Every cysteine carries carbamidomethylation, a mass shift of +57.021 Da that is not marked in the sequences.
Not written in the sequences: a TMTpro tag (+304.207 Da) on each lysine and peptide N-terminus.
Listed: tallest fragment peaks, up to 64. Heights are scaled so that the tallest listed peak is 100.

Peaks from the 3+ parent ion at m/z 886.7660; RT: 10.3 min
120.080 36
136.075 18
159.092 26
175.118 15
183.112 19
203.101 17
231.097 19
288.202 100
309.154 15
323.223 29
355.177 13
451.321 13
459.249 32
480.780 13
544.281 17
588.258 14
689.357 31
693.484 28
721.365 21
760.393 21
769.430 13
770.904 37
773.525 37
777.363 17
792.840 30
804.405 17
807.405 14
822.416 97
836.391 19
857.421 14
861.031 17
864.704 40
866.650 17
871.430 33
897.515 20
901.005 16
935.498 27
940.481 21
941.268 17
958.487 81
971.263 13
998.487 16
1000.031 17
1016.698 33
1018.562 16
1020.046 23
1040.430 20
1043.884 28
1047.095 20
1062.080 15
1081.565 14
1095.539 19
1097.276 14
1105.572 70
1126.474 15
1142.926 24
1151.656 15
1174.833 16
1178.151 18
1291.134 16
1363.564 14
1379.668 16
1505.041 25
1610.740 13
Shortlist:
1. VDSDTLCTEEVFPTAGAGTDLR (90%)
Molecular formula: C106[13C]7H181N27[15N]2O42S
Calculated monoisotopic mass: 2657.2815 Da
Mass error: -2.0 ppm
Bonds covered: 10 of 21
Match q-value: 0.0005
Taxon: Homo sapiens
Assignments:
120.080 36 imm. F
136.075 18 ?
159.092 26 ?
175.118 15 y1
183.112 19 ?
203.101 17 ?
231.097 19 ?
288.202 100 y2
309.154 15 ?
323.223 29 ?
355.177 13 ?
451.321 13 ?
459.249 32 ?
480.780 13 ?
544.281 17 ?
588.258 14 ?
689.357 31 y7
693.484 28 ?
721.365 21 b4
760.393 21 y8
769.430 13 ?
770.904 37 ?
773.525 37 ?
777.363 17 ?
792.840 30 ?
804.405 17 b5-H2O
807.405 14 ?
822.416 97 b5
836.391 19 ?
857.421 14 ?
861.031 17 ?
864.704 40 ?
866.650 17 ?
871.430 33 ?
897.515 20 ?
901.005 16 ?
935.498 27 b6
940.481 21 y10-H2O
941.268 17 ?
958.487 81 y10
971.263 13 ?
998.487 16 ?
1000.031 17 ?
1016.698 33 ?
1018.562 16 ?
1020.046 23 ?
1040.430 20 ?
1043.884 28 ?
1047.095 20 ?
1062.080 15 ?
1081.565 14 ?
1095.539 19 b7
1097.276 14 ?
1105.572 70 y11
1126.474 15 ?
1142.926 24 ?
1151.656 15 ?
1174.833 16 ?
1178.151 18 ?
1291.134 16 ?
1363.564 14 ?
1379.668 16 ?
1505.041 25 ?
1610.740 13 ?

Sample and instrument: Sample origin: Homo sapiens. Sample conditions: run type: fraction series; material: spinal cord tissue; extract: high-pH reversed-phase peptide fraction; fraction: 49. The protease used was trypsin. Spectra were acquired by HCD fragmentation; the instrument was Orbitrap Astral.